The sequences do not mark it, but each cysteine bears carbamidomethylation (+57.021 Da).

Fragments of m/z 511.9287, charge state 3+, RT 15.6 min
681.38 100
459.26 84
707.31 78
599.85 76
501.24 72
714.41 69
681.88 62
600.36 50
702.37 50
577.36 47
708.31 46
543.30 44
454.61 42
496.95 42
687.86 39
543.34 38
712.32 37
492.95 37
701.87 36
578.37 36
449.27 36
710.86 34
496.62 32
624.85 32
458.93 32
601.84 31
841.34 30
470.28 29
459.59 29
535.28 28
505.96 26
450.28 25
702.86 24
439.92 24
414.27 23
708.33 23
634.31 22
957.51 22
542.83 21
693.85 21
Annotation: 449.27 [y4], 577.36 [y5 +K], 714.41 [y6 +H], 414.27 [y7²⁺ +I], 542.83 [y9²⁺ +KE], 599.85 [y10²⁺ +N], 681.38 [y11²⁺ +Y], 707.31 [b6], 957.51 [b8 +IH], 701.87 [b12²⁺], 505.96 [prec-H2O³⁺], 708.31 [b6 M+1]
Top hit: GDYNKEIHKPGYL 0.99
Modified residues: none | Calculated mass: 1532.7623 Da | Mass error: +1.3 ppm | Backbone bonds with an ion: 8 of 12 | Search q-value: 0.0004 | Taxon: Homo sapiens | Observed mass: 1532.764 Da

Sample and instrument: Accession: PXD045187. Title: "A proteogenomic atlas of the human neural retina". Source organism: Homo sapiens. Sample conditions: material: neural retina; clinical group: healthy (no visual impairment). Protease for the digest: chymotrypsin. Data acquired on timsTOF Pro 2. Expect fragment mass errors of up to 0.5 m/z.